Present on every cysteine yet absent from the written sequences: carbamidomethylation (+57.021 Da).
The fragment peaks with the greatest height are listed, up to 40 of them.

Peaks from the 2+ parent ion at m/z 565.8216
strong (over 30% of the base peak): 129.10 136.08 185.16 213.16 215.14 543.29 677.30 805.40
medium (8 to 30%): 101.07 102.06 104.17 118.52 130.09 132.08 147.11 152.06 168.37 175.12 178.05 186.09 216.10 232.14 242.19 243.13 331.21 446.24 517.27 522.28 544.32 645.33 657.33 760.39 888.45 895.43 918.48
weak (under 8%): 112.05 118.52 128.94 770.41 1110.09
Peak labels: 175.12 [y1]; 232.14 [y2]; 517.27 [y5]; 677.30 [y6]; 805.40 [y7]; 918.48 [y8]; 213.16 [b2]; 185.16 [a2]
Putative peptide: VIIKCPTSGR
Estimated probability: 0.99
Modifications: only the fixed ones
Elemental formula: C48H87N15O14S
Monoisotopic mass: 1129.6278 Da
Mass error: +0.8 ppm
Intensity explained: 34%

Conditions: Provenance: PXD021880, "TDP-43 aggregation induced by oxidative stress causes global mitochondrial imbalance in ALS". The sample was taken from Mus musculus. The peptides come from proteins digested with trypsin. Tandem mass spectra were obtained on Q Exactive HF. The peak lists were processed by MaxQuant, which moves fragments of known charge to their 1+ m/z.